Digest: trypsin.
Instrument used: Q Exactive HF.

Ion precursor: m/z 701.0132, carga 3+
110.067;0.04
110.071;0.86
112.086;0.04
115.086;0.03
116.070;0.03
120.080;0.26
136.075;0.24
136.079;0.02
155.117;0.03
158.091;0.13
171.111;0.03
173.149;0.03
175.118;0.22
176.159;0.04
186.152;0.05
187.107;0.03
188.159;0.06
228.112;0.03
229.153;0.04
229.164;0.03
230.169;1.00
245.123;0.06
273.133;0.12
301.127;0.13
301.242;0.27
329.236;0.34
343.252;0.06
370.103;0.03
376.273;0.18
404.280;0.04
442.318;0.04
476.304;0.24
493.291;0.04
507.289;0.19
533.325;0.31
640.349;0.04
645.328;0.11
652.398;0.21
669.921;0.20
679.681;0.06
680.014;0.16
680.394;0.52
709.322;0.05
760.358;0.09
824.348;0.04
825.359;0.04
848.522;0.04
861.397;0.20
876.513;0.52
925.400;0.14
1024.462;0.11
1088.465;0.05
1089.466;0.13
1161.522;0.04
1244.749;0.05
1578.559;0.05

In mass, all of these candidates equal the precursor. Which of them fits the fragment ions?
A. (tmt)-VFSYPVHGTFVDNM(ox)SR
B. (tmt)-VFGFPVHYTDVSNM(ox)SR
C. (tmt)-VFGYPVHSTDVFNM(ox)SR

Choice B, (tmt)-VFGFPVHYTDVSNM(ox)SR. Matching b and y ions: 3 for A, 11 for B and 4 for C.

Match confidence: 99%
Fragment matches: y_1 = 175.12, y_6 = 709.32, y_7 = 824.35, y_8 = 925.40, y_9 = 1088.47, b_1 = 329.24, b_2 = 476.30, b_3 = 533.33, b_4 = 680.39, b_6 = 876.51, b_7++ = 507.29, y_1-NH3 = 158.09, y_2-NH3 = 245.12, y_6-CH4SO = 645.33, y_7-CH4SO = 760.36, y_8-CH4SO = 861.40, y_9-CH4SO = 1024.46, y_10-CH4SO = 1161.52, a_1 = 301.24, a_4 = 652.40, a_6 = 848.52, prec-CH4SO+++ = 679.68, int. VS = 187.11, int. HY-CO = 273.13, int. HY = 301.13, imm(H) = 110.07, imm(R-NH3) = 112.09, imm(F) = 120.08, imm(Y) = 136.08, cleaved tag = 230.17, y_7 isotope = 825.36